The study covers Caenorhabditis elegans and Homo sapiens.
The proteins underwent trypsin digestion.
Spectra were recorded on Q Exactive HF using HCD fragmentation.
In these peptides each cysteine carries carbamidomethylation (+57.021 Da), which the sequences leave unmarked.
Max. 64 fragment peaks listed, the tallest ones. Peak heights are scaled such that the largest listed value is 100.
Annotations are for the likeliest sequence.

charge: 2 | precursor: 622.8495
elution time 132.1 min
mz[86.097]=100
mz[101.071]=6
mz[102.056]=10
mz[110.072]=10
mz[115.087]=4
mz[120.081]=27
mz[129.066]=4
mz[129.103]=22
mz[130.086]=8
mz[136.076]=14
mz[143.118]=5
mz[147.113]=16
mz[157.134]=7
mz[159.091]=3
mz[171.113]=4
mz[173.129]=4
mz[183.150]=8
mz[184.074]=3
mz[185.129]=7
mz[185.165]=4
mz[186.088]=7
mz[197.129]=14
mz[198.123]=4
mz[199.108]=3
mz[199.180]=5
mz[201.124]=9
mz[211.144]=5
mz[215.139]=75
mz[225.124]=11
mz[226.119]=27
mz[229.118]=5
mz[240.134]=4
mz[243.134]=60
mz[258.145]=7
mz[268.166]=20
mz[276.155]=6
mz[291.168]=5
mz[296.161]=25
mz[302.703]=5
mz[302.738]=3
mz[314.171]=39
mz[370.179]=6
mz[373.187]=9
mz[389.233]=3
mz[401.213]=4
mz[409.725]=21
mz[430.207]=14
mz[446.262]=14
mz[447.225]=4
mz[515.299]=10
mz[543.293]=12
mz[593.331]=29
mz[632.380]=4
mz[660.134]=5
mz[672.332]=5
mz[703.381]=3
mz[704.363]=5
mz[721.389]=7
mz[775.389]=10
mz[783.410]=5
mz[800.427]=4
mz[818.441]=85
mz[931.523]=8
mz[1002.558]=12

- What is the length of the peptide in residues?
  Residues: 11.

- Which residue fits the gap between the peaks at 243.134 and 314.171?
  Measured gap 71.037 versus residue mass 71.037: a match to alanine (A).

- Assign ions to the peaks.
  147.113 (y1); 276.155 (y2); 446.262 (y4); 593.331 (y5); 721.389 (y6); 818.441 (y7); 409.725 (y7^2); 931.523 (y8); 1002.558 (y9); 243.134 (b2); 314.171 (b3); 129.103 (y1-H2O); 130.086 (y1-NH3); 258.145 (y2-H2O); 703.381 (y6-H2O); 704.363 (y6-NH3); 800.427 (y7-H2O); 401.213 (y7-NH3^2); 225.124 (b2-H2O); 296.161 (b3-H2O); 102.056 (a1); 215.139 (a2); 143.118 (int GI-CO); 157.134 (int LA-CO); 171.113 (int GI); 183.150 (int LP-CO); 185.129 (int LA); 198.123 (int PQ-CO); 211.144 (int LP); 226.119 (int PQ); 373.187 (int PQF); 430.207 (int PQFG); 447.225 (int FGIE); 543.293 (int PQFGI); 672.332 (int PQFGIE); 86.097 (imm. L/I); 101.071 (imm. Q); 120.081 (imm. F)

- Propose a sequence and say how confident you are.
  ELALPQFGIEK
Certainty: 99%

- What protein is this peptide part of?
  Hepatocyte growth factor-regulated tyrosine kinase substrate (hgrs-1, Q17796, Caenorhabditis elegans), residues 194 to 204.

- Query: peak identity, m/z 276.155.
  The identity of the m/z 276.155 peak is y2: the last 2 residues (EK), charge 1+.

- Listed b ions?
  b2 and b3.